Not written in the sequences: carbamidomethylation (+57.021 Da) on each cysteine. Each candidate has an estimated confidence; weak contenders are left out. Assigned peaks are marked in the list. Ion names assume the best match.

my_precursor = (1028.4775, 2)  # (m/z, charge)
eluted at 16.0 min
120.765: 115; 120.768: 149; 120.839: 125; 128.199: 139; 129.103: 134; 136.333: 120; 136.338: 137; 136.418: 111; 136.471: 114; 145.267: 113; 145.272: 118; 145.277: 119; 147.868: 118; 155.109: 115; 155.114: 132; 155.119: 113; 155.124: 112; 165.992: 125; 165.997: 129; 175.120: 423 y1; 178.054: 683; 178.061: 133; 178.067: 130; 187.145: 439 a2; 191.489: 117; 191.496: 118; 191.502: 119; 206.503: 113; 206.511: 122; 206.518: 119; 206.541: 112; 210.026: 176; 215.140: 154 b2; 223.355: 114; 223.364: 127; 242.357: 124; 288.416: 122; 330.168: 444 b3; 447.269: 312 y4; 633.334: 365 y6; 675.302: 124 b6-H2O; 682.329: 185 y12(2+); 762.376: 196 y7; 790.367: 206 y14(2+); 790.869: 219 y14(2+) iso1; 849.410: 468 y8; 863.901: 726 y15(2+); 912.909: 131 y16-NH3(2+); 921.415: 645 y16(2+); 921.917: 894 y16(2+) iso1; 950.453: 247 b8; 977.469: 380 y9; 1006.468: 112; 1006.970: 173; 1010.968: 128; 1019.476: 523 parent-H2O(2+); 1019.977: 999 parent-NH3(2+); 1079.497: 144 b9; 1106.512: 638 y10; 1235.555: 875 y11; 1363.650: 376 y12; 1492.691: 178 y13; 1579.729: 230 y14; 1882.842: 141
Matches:
#1 TIDFSEKEEQSEGESGKR	99%
Molecular formula: C84H134N24O36
Calculated monoisotopic mass: 2054.9393 Da
Bond coverage: 13 of 17
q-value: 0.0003
Protein: 4Fe-4S ferredoxin (KsCSTR_40350, Q1Q7P0)
Location: 9-26
Organism: Kuenenia stuttgartiensis
Precursor neutral mass: 2054.940 Da

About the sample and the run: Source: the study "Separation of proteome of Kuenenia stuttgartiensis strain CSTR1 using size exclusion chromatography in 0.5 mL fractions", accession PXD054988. The specimen is from Candidatus Kuenenia stuttgartensis. Sample details: run type: fraction series; strain: CSTR1; material: cell extract; extract: size exclusion fraction F3 (0.5 mL); fraction: F3. Cleavage enzyme: trypsin. The instrument in this experiment was Orbitrap Fusion; ions were fragmented by HCD.